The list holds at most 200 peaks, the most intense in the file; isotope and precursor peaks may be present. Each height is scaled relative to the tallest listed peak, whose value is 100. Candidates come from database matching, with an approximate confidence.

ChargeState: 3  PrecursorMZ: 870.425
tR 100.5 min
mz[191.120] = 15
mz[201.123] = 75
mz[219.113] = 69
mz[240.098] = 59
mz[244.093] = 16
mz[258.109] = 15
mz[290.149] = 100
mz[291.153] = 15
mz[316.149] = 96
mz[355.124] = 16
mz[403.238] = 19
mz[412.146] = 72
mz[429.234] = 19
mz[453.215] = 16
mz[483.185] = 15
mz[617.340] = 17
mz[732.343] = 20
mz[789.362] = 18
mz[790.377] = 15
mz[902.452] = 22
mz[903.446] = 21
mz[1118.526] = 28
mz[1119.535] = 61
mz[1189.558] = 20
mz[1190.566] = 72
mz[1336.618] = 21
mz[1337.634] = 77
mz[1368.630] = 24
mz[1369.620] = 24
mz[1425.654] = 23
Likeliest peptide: SLDIVQQAESLGSYGTDIAAHYDR - 90%
Formula: C112H173N31O41
Monoisotopic mass: 2608.2405 Da
Bonds covered: 9 of 23
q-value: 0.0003
Source protein: DNA repair protein RecO (recO, A0ACD4BA17)
Protein positions: 66-89
Measured neutral mass: 2608.253 Da
Residues whose order the peaks leave open: S1-L2, V5-L11, S13-Y14, G15-I18, A19-H21, D23-R24
Interpreted peaks:
m/z 201.12: b2
m/z 290.15: y2
m/z 291.15: y2 iso1
m/z 316.15: b3
m/z 429.23: b4
m/z 453.22: y3
m/z 732.34: y6
m/z 1118.53: y10
m/z 1368.63: y12
m/z 1425.65: y13

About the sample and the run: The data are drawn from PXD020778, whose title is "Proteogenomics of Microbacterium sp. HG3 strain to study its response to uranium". Sample source (organism): Microbacterium sp. Recorded for this sample: strain: HG3. The proteins had been digested by trypsin. Source instrument: Q Exactive HF.